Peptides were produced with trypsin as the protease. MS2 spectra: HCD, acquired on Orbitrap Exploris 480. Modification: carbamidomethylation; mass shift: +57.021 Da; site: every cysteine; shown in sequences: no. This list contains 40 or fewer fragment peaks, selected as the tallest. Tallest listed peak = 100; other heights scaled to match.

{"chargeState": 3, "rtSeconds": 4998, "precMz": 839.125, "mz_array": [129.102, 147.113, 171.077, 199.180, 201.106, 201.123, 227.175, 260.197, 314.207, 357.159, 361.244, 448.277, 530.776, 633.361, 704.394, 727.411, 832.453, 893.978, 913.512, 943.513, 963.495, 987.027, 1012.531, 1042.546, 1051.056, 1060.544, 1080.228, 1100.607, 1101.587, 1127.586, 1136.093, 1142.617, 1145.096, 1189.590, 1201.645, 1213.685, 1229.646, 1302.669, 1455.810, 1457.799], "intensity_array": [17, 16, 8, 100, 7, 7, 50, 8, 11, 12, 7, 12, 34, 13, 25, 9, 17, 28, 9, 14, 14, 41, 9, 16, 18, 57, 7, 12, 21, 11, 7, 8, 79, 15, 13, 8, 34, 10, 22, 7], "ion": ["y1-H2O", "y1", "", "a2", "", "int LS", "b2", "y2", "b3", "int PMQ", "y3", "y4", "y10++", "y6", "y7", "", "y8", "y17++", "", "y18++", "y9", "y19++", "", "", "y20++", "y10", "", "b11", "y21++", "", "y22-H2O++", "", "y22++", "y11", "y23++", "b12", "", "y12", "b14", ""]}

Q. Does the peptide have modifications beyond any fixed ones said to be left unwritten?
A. No modifications to list.

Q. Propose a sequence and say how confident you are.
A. ILSTQSVGARSLLEPMQANASTIK - high, 99%

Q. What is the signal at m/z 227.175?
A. What appears at m/z 227.175 is b2, namely the first 2 residues (IL), charge 1+.